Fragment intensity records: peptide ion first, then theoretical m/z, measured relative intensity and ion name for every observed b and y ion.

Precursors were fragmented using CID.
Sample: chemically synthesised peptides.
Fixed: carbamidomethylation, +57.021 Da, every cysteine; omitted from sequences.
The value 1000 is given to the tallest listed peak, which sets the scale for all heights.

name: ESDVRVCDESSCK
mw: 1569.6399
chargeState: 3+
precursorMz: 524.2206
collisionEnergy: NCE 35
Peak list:
154.075;1 y2²⁺
217.082;18 b2
241.107;23 y4²⁺
305.629;24 y5²⁺
307.143;19 y2
332.109;17 b3
343.677;15 b6²⁺
363.142;77 y6²⁺
394.175;132 y3
423.692;14 b7²⁺
431.177;5 b4
443.157;157 y7²⁺
481.206;441 b8²⁺
481.208;441 y4
492.692;298 y8²⁺
570.742;1000 y9²⁺
587.278;4 b5
610.250;149 y5
620.276;73 y10²⁺
677.790;152 y11²⁺
686.347;9 b6
712.774;4 b12²⁺
721.306;15 y12²⁺
725.277;421 y6
846.377;2 b7
885.308;233 y7
961.404;2 b8
984.376;27 y8
END

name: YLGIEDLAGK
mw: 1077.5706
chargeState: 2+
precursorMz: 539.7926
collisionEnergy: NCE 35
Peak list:
204.134;41 y2
252.145;1 y5²⁺
275.171;22 y3
277.155;364 b2
316.666;1 y6²⁺
334.176;93 b3
373.208;2 y7²⁺
388.255;29 y4
401.719;6 y8²⁺
447.260;92 b4
458.261;36 y9²⁺
503.282;54 y5
576.303;20 b5
632.325;366 y6
691.330;18 b6
745.409;73 y7
802.430;1000 y8
875.451;30 b8
915.515;49 y9
932.472;6 b9
END

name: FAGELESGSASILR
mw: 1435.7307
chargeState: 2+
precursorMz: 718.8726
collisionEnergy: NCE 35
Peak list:
219.113;38 b2
276.134;47 b3
288.203;124 y2
352.208;1 y7²⁺
401.287;99 y3
405.177;182 b4
460.246;4 y9²⁺
488.319;284 y4
516.788;50 y10²⁺
518.261;171 b5
559.356;198 y5
581.309;7 y11²⁺
609.820;155 y12²⁺
645.338;47 y13²⁺
646.388;212 y6
647.304;326 b6
703.410;550 y7
734.336;89 b7
790.442;1000 y8
791.357;391 b8
878.389;58 b9
919.484;934 y9
949.426;90 b10
1032.568;555 y10
1036.458;36 b11
1149.542;40 b12
1161.611;42 y11
1218.632;164 y12
1262.626;53 b13
1289.670;7 y13
END

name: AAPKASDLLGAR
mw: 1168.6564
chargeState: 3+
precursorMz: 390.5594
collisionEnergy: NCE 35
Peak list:
123.582;1 y2²⁺
143.081;106 b2
152.092;2 y3²⁺
175.119;18 y1
184.618;1 b4²⁺
208.634;169 y4²⁺
220.137;1 b5²⁺
240.134;3 b3
246.156;38 y2
265.176;38 y5²⁺
303.178;1000 y3
321.166;10 b7²⁺
322.690;5 y6²⁺
366.206;4 y7²⁺
368.229;11 b4
377.708;195 b8²⁺
401.725;2 y8²⁺
416.262;285 y4
434.250;617 b9²⁺
462.761;73 b10²⁺
465.772;9 y9²⁺
498.280;9 b11²⁺
514.298;808 y10²⁺
526.298;5 b6
529.346;26 y5
549.817;5 y11²⁺
641.325;112 b7
644.373;2 y6
731.405;1 y7
754.409;392 b8
802.442;2 y8
867.493;1 b9
924.515;1 b10
930.537;1 y9
END

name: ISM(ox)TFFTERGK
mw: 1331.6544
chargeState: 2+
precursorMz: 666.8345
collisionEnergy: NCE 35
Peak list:
201.123;18 b2
204.134;34 y2
348.159;39 b3
360.235;277 y3
442.735;19 y7²⁺
449.206;67 b4
489.278;165 y4
493.259;99 y8²⁺
565.271;28 b9²⁺
566.776;728 y9²⁺
590.326;516 y5
593.782;34 b10²⁺
596.275;106 b5
610.292;945 y10²⁺
737.394;1000 y6
743.343;43 b6
844.391;10 b7
884.462;542 y7
973.434;37 b8
985.510;484 y8
1129.535;104 b9
1132.546;46 y9
1186.556;40 b10
1219.578;29 y10
END

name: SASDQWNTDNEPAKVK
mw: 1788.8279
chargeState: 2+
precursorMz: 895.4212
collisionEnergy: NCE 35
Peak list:
361.135;41 b4
374.276;58 y3
445.313;28 y4
489.194;94 b5
501.267;9 y9²⁺
542.366;786 y5
558.288;16 y10²⁺
651.328;59 y11²⁺
671.409;106 y6
675.273;176 b6
715.357;650 y12²⁺
772.834;249 b14²⁺
772.871;249 y13²⁺
785.452;1000 y7
789.316;85 b7
816.387;591 y14²⁺
822.368;117 b15²⁺
851.905;87 y15²⁺
900.479;91 y8
1001.526;430 y9
1005.391;316 b9
1115.569;818 y10
1119.434;48 b10
1248.476;347 b11
1301.648;491 y11
1345.529;9 b12
1416.566;67 b13
1429.707;26 y12
1544.661;77 b14
1544.734;77 y13
1631.766;11 y14
1643.730;128 b15
END

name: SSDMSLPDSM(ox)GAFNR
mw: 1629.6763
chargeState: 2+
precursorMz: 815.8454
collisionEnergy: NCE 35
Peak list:
289.162;7 y2
290.098;16 b3
399.682;1 y7²⁺
421.139;11 b4
436.230;36 y3
457.195;1 y8²⁺
505.722;14 y9²⁺
507.267;6 y4
508.171;26 b5
562.264;14 y10²⁺
564.289;38 y5
605.780;6 y11²⁺
621.255;163 b6
671.300;24 y12²⁺
711.324;16 y6
718.308;6 b7
728.813;21 y13²⁺
772.329;7 y14²⁺
798.356;59 y7
833.335;5 b8
913.383;21 y8
920.367;6 b9
1010.436;1000 y9
1067.402;15 b10
1123.520;103 y10
1124.423;19 b11
1195.461;20 b12
1210.552;70 y11
1341.593;3 y12
1342.529;16 b13
1456.572;12 b14
1456.620;12 y13
END

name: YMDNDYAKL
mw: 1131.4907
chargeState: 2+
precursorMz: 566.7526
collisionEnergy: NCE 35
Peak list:
260.197;106 y2
295.111;150 b2
305.166;1 y5²⁺
331.234;50 y3
362.187;5 y6²⁺
410.138;53 b3
485.221;34 y8²⁺
494.297;110 y4
501.205;72 b8²⁺
524.181;22 b4
609.324;42 y5
639.208;81 b5
723.367;96 y6
802.271;39 b6
838.394;1000 y7
873.308;144 b7
969.435;112 y8
1001.403;75 b8
END